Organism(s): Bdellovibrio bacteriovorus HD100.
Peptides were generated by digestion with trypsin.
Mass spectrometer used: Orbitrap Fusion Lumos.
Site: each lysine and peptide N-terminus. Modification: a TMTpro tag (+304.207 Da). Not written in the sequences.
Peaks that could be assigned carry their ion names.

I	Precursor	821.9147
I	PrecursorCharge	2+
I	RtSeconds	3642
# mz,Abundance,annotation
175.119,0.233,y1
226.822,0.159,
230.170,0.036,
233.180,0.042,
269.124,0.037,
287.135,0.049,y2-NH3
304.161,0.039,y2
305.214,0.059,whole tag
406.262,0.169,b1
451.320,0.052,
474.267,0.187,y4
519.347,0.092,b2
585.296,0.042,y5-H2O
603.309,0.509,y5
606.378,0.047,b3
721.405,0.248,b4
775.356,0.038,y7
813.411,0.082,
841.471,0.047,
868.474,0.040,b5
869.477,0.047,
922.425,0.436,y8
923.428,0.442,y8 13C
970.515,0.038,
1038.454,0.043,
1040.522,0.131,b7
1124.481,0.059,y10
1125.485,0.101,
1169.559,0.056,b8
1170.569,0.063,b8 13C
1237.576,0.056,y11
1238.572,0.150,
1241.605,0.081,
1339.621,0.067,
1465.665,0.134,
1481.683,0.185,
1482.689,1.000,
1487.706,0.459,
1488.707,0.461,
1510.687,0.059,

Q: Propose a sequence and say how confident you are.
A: TLSDFGDEAVER (prob. 99%)

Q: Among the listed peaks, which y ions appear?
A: y1, y2, y4, y5, y7, y8, y10 and y11.

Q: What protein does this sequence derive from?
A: Cysteine--tRNA ligase (cysS, Q6MKR7), residues 299 to 310.